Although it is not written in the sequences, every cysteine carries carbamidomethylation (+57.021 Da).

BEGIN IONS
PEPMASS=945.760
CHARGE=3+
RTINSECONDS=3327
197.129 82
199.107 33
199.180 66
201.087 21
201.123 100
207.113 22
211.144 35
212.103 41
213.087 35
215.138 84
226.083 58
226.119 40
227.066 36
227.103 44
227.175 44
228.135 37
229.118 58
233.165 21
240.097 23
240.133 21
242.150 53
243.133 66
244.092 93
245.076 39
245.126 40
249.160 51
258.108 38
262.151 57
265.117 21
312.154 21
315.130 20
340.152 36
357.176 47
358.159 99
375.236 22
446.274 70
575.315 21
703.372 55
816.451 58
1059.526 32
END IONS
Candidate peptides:
1) IEDLQDQLEDMMEDANEIQEALSR (prob. 90%)
Mods: none
Chemical formula: C115H187N31O48S2
Cleavages seen: 9 of 23
Organism: Homo sapiens
Measured neutral mass: 2834.258 Da
Fragment matches:
215.138,a2
243.133,b2
245.126,y2-NH3
262.151,y2
315.130,internal ANE
340.152,b3-H2O
357.176,internal DLQ
358.159,b3
375.236,y3
446.274,y4
575.315,y5
703.372,y6
816.451,y7
1059.526,y9

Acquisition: Sample organism: Homo sapiens. Sample conditions: material: urinary exosomes. Fragmentation method: HCD.